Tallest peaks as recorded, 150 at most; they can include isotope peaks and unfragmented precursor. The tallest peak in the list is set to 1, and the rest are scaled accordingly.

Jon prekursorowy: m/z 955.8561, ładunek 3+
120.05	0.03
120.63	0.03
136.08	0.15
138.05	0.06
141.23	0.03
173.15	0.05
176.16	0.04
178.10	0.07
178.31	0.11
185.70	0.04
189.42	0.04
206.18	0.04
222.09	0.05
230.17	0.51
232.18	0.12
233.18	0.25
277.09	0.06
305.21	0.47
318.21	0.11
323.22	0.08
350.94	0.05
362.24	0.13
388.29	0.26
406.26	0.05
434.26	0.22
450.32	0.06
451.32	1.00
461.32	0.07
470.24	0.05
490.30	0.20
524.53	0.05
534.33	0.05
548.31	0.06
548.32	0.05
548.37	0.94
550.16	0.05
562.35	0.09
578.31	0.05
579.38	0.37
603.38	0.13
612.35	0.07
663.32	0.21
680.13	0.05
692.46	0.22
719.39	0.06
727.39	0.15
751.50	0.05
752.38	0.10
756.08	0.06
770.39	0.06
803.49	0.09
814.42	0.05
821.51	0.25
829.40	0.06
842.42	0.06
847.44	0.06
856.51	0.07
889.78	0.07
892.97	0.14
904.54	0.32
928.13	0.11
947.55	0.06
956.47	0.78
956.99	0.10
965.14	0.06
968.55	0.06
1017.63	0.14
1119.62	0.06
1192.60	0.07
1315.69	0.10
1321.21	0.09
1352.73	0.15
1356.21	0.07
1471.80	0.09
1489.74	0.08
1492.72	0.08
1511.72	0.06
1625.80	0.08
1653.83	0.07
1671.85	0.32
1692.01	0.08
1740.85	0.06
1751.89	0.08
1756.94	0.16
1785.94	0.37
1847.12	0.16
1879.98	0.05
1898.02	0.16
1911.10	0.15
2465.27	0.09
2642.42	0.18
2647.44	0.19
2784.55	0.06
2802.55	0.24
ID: (+304.21)-ENDK(+304.21)QETW(+31.99)LLM(+15.99)ELQK(+304.21)
How sure: 0.90
Elemental formula: C107[13C]21H208N24[15N]6O40S; Mass error: +1.9 ppm; Share of listed intensity explained: 35%; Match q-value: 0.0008; Protein: Desmoplakin (Dsp, E9Q557); Protein positions: 672-686; Protein's organism: Mus musculus; Observed mass: 2864.546 Da
Matched peaks: 451.32 is y1; 579.38 is y2; 692.46 is y3; 821.51 is y4; 968.55 is y5; 434.26 is b1; 663.32 is b3; 548.32 is b4++; 612.35 is b5++; 1352.73 is b6; 727.39 is b7++; 1671.85 is b8; 892.97 is b9++; 1898.02 is b10; 562.35 is y2-NH3; 803.49 is y4-H2O; 904.54 is y5-CH4SO; 1017.63 is y6-CH4SO; 1653.83 is b8-H2O; 406.26 is a1; 305.21 is tag ion

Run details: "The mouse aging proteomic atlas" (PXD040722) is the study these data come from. The biological material was derived from Mus musculus. The sample: strain: C57BL/6J; genotype: wild type; mixed in run: ages 6, 15, 24 and 30 months. The protein sample was treated with trypsin for digestion. MS used: Orbitrap Fusion Lumos.